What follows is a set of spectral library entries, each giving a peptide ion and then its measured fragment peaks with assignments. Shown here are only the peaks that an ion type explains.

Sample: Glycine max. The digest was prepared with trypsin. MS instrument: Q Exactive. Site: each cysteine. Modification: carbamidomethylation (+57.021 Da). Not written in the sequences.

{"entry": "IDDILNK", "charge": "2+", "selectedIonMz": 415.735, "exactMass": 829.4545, "peaks": [[84.081, 3, "K-17 immonium"], [86.097, 100, "L/I immonium"], [129.102, 9, "y1-18"], [130.086, 2, "y1-17"], [147.113, 4, "y1"], [201.123, 7, "a2"], [228.134, 1, "internal-LN"], [229.118, 4, "b2"], [231.061, 2, "internal-DD"], [243.146, 1, "y2-18"], [244.129, 3, "y2-17"], [261.156, 9, "y2"], [316.151, 2, "a3"], [344.145, 7, "b3"], [374.240, 4, "y3"], [487.325, 1, "y4"], [717.378, 1, "y6"]]}
Match confidence: 0.99

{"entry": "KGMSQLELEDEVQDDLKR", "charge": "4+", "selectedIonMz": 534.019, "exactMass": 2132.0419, "peaks": [[175.119, 57, "y1"], [201.124, 30, "internal-EV-28"], [215.139, 46, "internal-LE-28"], [216.098, 7, "internal-SQ"], [217.082, 31, "internal-ED-28"], [227.066, 29, "internal-ED-18"], [228.135, 14, "internal-VQ"], [229.119, 16, "internal-EV"], [243.134, 31, "internal-LE"], [245.077, 49, "internal-ED"], [303.216, 13, "y2"], [317.165, 12, "b3"], [356.110, 7, "internal-EDE-18"], [374.120, 18, "internal-EDE"], [378.703, 12, "y6-18^2+"], [379.197, 20, "y6-17^2+"], [386.185, 13, "b4-18"], [416.300, 40, "y3"], [437.245, 13, "y7^2+"], [492.756, 11, "y8-18^2+"], [514.305, 24, "y4-17"], [515.230, 23, "b5-17"], [531.327, 35, "y4"], [532.255, 37, "b5"], [559.282, 13, "y9^2+"], [614.794, 7, "y10-18^2+"], [617.345, 7, "a6"], [628.342, 93, "y5-18"], [645.335, 29, "b6"], [646.351, 68, "y5"], [756.397, 15, "y6-18"], [757.383, 37, "y6-17"], [774.407, 100, "y6"], [873.478, 37, "y7"], [1002.519, 16, "y8"], [1117.562, 22, "y9"]]}
Match confidence: 0.99

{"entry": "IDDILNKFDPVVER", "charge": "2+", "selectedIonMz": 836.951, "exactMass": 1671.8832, "peaks": [[120.081, 4, "F immonium"], [158.092, 2, "y1-17"], [169.134, 2, "internal-PV-28"], [175.119, 17, "y1"], [197.129, 4, "internal-PV"], [199.181, 2, "internal-IL-28"], [201.124, 11, "a2"], [227.176, 3, "internal-IL"], [228.135, 2, "internal-LN"], [229.118, 12, "b2"], [231.061, 2, "internal-DD"], [243.146, 5, "internal-NK"], [296.196, 3, "internal-PVV"], [304.162, 3, "y2"], [316.151, 3, "a3"], [326.136, 2, "b3-18"], [328.187, 2, "internal-VVE"], [342.203, 2, "internal-DIL"], [344.146, 57, "b3"], [386.204, 3, "y3-17"], [403.231, 4, "y3"], [411.228, 3, "internal-DPVV"], [425.239, 1, "internal-PVVE"], [429.235, 12, "a4"], [457.230, 11, "b4"], [495.277, 2, "y8^2+"], [505.242, 2, "internal-NKFD"], [582.327, 5, "y5-17"], [599.352, 100, "y5"], [714.379, 10, "y6"], [828.438, 2, "prec-17^2+"], [861.447, 15, "y7"], [989.544, 9, "y8"], [1056.531, 2, "b9-18"], [1086.558, 4, "y9-17"], [1103.588, 15, "y9"], [1199.642, 3, "y10-17"], [1216.668, 10, "y10"]]}
Match confidence: 0.99